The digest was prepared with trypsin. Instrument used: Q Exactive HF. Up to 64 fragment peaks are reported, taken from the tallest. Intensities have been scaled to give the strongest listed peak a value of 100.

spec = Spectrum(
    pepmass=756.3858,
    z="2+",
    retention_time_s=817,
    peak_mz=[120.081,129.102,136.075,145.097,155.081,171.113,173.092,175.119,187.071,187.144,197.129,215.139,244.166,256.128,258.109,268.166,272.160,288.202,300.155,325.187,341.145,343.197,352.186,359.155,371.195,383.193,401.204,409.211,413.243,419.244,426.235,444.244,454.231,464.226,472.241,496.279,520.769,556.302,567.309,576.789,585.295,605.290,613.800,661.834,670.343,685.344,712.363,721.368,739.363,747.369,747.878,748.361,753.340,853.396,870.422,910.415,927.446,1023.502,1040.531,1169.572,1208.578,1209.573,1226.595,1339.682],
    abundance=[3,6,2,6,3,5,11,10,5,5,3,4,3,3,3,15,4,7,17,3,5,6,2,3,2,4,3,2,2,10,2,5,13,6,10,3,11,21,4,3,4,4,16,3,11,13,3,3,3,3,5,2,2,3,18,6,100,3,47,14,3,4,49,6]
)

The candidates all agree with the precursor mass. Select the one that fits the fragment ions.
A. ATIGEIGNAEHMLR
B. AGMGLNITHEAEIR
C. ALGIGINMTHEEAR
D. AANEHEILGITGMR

A, i.e. ATIGEIGNAEHMLR. Matched b and y ions by option: 19 for A, 2 for B, 1 for C and 3 for D.

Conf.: 0.85
Lower-ranked matches: ATLGEIGNAEHMLR 0.10
What each peak is, taking the likeliest candidate: 927.446 [y8]; 1226.595 [y11]; 1040.531 [y9]; 556.302 [y4]; 870.422 [y7]; 300.155 [internal-IGE]; 613.800 [y11²⁺]; 268.166 [b3-H2O]; 1169.572 [y10]; 685.344 [y5]; 454.231 [b5-H2O]; 670.343 [y12²⁺]; 520.769 [y9²⁺]; 173.092 [b2]; 419.244 [y3]; 472.241 [b5]; 175.119 [y1]; 288.202 [y2]; 910.415 [y8-NH3]; 1339.682 [y12]; 145.097 [a2]; 464.226 [y8²⁺]; 343.197 [b4]; 747.878 [precursor-NH3²⁺]; 171.113 [internal-IG]; 444.244 [a5]; 187.071 [internal-GE]; 187.144 [internal-TI-CO]; 605.290 [y11-NH3²⁺]; 215.139 [internal-TI]; 1209.573 [y11-NH3]; 272.160 [internal-TIG]; 585.295 [y10²⁺]; 567.309 [b6-H2O]; 325.187 [b4-H2O]; 853.396 [y7-NH3]; 155.081 [b2-H2O]; 1208.578 [y11-H2O]; 401.204 [internal-TIGE]; 739.363 [b8-NH3]; 661.834 [y12-NH3²⁺]; 197.129 [internal-TI-H2O]; 1023.502 [y9-NH3]